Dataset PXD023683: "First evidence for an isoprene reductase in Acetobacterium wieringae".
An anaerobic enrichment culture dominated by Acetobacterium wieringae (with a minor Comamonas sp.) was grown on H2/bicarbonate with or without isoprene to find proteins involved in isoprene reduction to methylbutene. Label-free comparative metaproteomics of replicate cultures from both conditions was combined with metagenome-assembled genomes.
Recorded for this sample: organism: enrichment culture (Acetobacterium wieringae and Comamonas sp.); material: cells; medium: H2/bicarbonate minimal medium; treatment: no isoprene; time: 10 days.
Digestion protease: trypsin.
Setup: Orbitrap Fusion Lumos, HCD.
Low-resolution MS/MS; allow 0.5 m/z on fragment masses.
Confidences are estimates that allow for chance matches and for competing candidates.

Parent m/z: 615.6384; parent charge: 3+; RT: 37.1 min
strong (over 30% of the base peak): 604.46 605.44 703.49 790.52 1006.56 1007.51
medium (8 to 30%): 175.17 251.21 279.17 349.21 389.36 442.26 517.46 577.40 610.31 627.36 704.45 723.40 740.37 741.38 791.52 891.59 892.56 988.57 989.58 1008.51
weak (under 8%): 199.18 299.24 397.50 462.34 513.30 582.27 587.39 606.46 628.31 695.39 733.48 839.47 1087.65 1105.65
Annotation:
y1: 175.17
y3: 389.36
y4: 517.46
y5: 604.46
y6: 703.49
y7: 790.52
y8: 891.59
y9: 1006.56
y10: 1105.65
b2: 279.17
b3: 442.26
b4: 513.30
b5: 627.36
b6: 740.37
b7: 839.47
y5-NH3: 587.39
y9-H2O: 988.57
y10-H2O: 1087.65
b6-NH3: 723.40
a2: 251.21
b5-NH3 or y11++: 610.31
y5 M+1: 605.44
b5 M+1: 628.31
y6 M+1: 704.45
b6 M+1: 741.38
y7 M+1: 791.52
y8 M+1: 892.56
y9-H2O M+1: 989.58
y9 M+1: 1007.51
Candidate: YDYANLVDTSVSQTLR
Confidence in the match: 0.99
Runners-up: none close
Mods: none
Monoisotopic mass: 1843.8952 Da
Share of listed intensity explained: 88%
Bonds covered: 13 of 15
Measured neutral mass: 1843.893 Da